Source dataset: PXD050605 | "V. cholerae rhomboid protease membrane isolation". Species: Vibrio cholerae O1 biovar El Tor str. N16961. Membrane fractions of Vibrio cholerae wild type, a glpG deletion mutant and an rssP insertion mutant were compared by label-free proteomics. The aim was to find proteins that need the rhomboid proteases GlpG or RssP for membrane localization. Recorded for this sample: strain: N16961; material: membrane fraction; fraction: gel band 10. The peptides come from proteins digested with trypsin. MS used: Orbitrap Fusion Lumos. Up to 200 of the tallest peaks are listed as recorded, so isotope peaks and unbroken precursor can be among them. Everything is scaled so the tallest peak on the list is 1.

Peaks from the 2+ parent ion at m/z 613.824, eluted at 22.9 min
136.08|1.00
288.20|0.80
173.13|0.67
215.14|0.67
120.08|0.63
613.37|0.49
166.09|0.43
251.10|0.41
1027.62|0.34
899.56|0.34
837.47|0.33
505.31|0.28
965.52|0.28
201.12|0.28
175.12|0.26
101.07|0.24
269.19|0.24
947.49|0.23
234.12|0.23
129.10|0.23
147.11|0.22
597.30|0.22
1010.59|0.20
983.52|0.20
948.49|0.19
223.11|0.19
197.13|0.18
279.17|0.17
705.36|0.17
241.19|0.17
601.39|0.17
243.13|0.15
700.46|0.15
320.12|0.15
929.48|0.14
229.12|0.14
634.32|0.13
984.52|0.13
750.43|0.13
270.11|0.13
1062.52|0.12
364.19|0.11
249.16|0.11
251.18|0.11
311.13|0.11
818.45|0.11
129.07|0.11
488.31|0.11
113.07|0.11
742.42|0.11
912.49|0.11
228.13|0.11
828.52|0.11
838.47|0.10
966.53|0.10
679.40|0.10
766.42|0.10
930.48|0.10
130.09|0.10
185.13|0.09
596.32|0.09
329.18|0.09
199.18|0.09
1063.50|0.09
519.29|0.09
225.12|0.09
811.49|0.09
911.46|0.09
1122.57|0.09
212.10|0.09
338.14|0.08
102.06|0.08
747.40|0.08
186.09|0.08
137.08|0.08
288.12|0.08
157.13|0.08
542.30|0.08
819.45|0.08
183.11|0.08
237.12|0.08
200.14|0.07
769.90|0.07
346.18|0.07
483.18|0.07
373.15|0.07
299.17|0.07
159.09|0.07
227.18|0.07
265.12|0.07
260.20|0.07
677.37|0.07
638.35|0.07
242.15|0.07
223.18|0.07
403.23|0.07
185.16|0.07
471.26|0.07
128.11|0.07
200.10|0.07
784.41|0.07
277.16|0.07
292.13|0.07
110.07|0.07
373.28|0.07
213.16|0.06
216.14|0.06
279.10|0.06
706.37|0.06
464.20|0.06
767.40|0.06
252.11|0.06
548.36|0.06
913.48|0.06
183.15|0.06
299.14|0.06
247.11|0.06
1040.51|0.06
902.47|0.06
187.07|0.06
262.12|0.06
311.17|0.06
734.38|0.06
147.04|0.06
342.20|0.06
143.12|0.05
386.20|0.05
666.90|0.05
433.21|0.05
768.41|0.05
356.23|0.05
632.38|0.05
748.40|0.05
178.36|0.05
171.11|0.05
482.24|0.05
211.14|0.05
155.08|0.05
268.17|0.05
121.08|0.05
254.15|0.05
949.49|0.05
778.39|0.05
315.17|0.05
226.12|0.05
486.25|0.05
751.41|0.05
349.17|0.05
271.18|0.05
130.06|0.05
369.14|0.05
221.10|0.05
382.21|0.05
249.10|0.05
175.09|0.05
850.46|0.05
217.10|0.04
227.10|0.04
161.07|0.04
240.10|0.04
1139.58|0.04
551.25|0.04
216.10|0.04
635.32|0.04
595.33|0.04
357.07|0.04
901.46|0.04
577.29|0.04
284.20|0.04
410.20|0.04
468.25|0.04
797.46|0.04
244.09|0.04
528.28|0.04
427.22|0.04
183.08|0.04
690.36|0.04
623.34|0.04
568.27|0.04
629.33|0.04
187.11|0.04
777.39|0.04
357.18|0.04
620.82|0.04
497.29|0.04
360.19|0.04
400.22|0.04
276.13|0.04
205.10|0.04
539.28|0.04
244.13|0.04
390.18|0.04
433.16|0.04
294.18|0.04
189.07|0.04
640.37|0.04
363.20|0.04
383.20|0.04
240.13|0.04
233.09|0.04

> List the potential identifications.
NFQSAMFILR
Est. probability: 90%

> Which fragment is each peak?
175.12 [y1+] | 288.20 [y2+] | 548.36 [y4+] | 837.47 [y7+] | 965.52 [y8+] | 262.12 [b2+] | 390.18 [b3+] | 271.18 [y2-NH3+] | 373.15 [b3-NH3+] | 234.12 [a2+] | 101.07 [immonium Q] | 120.08 [immonium F] | 121.08 [immonium F M+1] | 838.47 [y7+ M+1] | 966.53 [y8+ M+1]

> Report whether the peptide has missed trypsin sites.
No missed cleavages.

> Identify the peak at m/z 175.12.
mz=175.12; ion=y1+; description=the last residue (R), charge 1+

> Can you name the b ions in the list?
b2 and b3.